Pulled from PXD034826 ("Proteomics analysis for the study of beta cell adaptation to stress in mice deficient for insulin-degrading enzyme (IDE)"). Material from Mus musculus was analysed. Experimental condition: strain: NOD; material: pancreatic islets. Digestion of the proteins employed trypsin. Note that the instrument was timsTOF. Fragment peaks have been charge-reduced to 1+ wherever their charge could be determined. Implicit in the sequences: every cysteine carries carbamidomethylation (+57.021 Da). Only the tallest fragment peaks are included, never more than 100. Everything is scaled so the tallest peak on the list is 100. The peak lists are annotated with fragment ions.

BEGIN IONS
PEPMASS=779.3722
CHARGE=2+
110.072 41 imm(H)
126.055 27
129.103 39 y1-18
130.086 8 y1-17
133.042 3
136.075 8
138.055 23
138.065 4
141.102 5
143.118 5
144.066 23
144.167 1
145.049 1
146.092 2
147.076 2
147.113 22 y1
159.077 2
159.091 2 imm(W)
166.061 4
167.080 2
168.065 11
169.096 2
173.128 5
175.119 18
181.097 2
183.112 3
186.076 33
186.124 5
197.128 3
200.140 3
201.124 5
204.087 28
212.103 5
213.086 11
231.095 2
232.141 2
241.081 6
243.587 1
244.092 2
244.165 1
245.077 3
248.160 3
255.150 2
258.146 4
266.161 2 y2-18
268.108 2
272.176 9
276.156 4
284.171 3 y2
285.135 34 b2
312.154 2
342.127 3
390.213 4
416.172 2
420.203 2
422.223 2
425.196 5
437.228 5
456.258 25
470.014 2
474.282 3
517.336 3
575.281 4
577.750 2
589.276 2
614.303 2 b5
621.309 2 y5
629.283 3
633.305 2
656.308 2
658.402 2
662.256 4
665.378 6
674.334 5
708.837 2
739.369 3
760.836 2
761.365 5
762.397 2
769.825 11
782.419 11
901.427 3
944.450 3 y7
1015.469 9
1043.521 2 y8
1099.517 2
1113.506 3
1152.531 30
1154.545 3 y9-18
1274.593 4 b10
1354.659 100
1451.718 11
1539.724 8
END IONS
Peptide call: FHTEVHWHEAHK
Posterior probability: 0.99
Modifications: none | Calculated mass: 1556.7273 Da | Explained intensity: 22% | Source protein: Alpha-mannosidase 2C1 (Man2c1, Q91W89) | Precursor neutral mass: 1556.730 Da | Residues whose order the peaks leave open: F1-H2, T3-E4, H6-W7, H8-A10